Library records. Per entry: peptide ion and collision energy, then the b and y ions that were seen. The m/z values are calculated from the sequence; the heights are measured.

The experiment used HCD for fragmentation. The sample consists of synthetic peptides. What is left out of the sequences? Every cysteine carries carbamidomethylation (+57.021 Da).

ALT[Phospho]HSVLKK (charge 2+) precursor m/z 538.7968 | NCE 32
{147.113, 100} "y1"
{185.128, 10} "b2"
{275.208, 21} "y2"
{356.229, 14} "y6(2+)"
{366.142, 5} "b3"
{388.292, 9} "y3"
{446.736, 5} "y7(2+)"
{487.360, 7} "y4"
{503.201, 4} "b4"
{574.392, 27} "y5"
{590.233, 8} "b5"
{689.302, 11} "b6"
{711.451, 28} "y6"
{802.386, 17} "b7"
{892.465, 3} "y7"

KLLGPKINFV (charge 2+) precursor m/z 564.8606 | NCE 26
{118.086, 7} "y1"
{242.186, 26} "b2"
{265.155, 31} "y2"
{355.270, 37} "b3"
{379.198, 8} "y3"
{412.292, 10} "b4"
{432.787, 8} "b8(2+)"
{506.321, 60} "b9(2+)"
{509.345, 7} "b5"
{637.440, 8} "b6"
{717.429, 22} "y6"
{750.524, 19} "b7"
{774.451, 57} "y7"
{864.567, 32} "b8"
{887.535, 100} "y8"
{1000.619, 49} "y9"
{1011.635, 11} "b9"

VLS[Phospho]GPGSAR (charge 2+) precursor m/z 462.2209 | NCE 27
{175.119, 15} "y1"
{213.160, 40} "b2"
{244.135, 13} "y5(2+)"
{246.156, 6} "y2"
{272.646, 3} "y6(2+)"
{333.188, 4} "y3"
{380.158, 13} "b3"
{390.210, 9} "y4"
{412.687, 22} "y8(2+)"
{487.262, 52} "y5"
{544.284, 56} "y6"
{711.282, 100} "y7"
{824.366, 7} "y8"

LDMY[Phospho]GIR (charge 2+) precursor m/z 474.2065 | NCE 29
{175.119, 11} "y1"
{229.118, 22} "b2"
{288.203, 3} "y2"
{345.224, 15} "y3"
{360.151, 18} "y5(2+)"
{417.664, 4} "y6(2+)"
{588.254, 39} "y4"
{719.295, 86} "y5"
{834.322, 100} "y6"

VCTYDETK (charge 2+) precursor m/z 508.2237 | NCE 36
{147.113, 26} "y1"
{248.160, 84} "y2"
{260.106, 28} "b2"
{328.150, 3} "y5(2+)"
{361.154, 2} "b3"
{377.203, 28} "y3"
{458.689, 10} "y7(2+)"
{492.230, 63} "y4"
{655.293, 58} "y5"
{756.341, 100} "y6"
{916.372, 48} "y7"

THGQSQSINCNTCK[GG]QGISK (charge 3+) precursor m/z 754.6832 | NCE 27
{147.113, 27} "y1"
{234.145, 78} "y2"
{239.114, 100} "b2"
{296.135, 20} "b3"
{404.250, 34} "y4"
{532.309, 21} "y5"
{575.288, 21} "y9(2+)"
{639.284, 31} "b6"
{655.303, 20} "y10(2+)"
{712.324, 44} "y11(2+)"
{726.317, 58} "b7"
{774.447, 26} "y6"
{812.383, 24} "y13(2+)"
{839.401, 41} "b8"
{919.928, 32} "y15(2+)"
{934.477, 41} "y7"
{953.444, 32} "b9"
{1012.468, 80} "y17(2+)"
{1035.525, 46} "y8"
{1149.568, 34} "y9"
{1227.517, 22} "b11"
{1423.642, 38} "y11"

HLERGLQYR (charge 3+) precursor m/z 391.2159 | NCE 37
{175.119, 65} "y1"
{251.150, 32} "b2"
{268.651, 4} "b4(2+)"
{297.161, 2} "b5(2+)"
{338.182, 29} "y2"
{353.703, 3} "b6(2+)"
{380.193, 2} "b3"
{396.727, 29} "y6(2+)"
{417.733, 6} "b7(2+)"
{461.249, 30} "y7(2+)"
{466.241, 32} "y3"
{517.791, 100} "y8(2+)"
{579.325, 12} "y4"
{636.346, 53} "y5"
{706.399, 2} "b6"

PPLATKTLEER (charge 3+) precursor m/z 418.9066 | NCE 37
{175.119, 57} "y1"
{195.113, 8} "b2"
{304.162, 76} "y2"
{308.197, 12} "b3"
{379.234, 22} "b4"
{388.219, 12} "y6(2+)"
{433.204, 54} "y3"
{438.743, 2} "y7(2+)"
{474.261, 12} "y8(2+)"
{480.282, 8} "b5"
{530.803, 8} "y9(2+)"
{546.288, 67} "y4"
{579.330, 7} "y10(2+)"
{608.377, 6} "b6"
{647.336, 100} "y5"
{775.431, 34} "y6"
{876.479, 36} "y7"
{947.516, 59} "y8"
{1060.600, 20} "y9"